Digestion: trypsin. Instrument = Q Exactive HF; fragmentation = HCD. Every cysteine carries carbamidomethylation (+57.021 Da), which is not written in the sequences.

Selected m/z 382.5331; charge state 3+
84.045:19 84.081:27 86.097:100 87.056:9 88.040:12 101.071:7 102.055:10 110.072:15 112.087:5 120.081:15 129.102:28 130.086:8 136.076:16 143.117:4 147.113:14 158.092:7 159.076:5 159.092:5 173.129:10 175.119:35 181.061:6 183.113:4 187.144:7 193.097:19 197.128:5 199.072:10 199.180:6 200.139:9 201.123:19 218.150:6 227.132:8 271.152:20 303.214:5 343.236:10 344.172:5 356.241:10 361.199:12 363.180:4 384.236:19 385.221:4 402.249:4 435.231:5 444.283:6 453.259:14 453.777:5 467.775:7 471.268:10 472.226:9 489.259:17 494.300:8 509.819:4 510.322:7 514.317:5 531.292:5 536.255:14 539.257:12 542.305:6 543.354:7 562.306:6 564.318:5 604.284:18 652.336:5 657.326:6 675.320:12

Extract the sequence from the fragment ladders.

The neutral mass calculated from the precursor m/z 382.5331 and charge 3+ is 1144.577 Da.

y series (read from the C-terminus; start 19.018, water plus a proton):
y1 175.119: +156.101 = R
y2 361.199: +186.080 = W
y3 489.259: +128.060 = Q
y4 604.284: +115.025 = D
y5 675.320: +71.036 = A
Interval from the last y ion to the full peptide (MH+): 470.26 = an unassigned stretch

The b series is read from the N-terminus and starts from a proton (1.007):
b2 271.152: +270.145 = possibly N + R (order not shown)
b3 384.236: +113.084 = L/I
b4 471.268: +87.032 = S
b5 542.305: +71.037 = A
b6 657.326: +115.021 = D
What is left from the last b ion to MH+ less water: 470.25 = an unassigned stretch

Putting the steps together: <270.145>LSADQWR. This is not a full sequence. L = Leu or Ile.

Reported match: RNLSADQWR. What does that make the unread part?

270.145: RN, 270.144 by calculation
Its calculated mass is 1144.574 Da, and the precursor gives 1144.577.

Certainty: 99%
Labelled peaks: y1 (175.119), y2 (361.199), y3 (489.259), y4 (604.284), y5 (675.320), b2 (271.152), b3 (384.236), b4 (471.268), b5 (542.305), b6 (657.326), y1-NH3 (158.092), y2-NH3 (344.172), y3-NH3 (472.226), b4-H2O (453.259), b4-H2O^2 (227.132), a3 (356.241), internal-SA (159.076), internal-LS-CO (173.129), internal-LS-H2O (183.113), internal-LS (201.123), immonium Q-NH3 (84.045), immonium L/I (86.097), immonium N (87.056), immonium D (88.040), immonium Q (101.071), immonium R-NH3 (112.087), immonium W (159.092)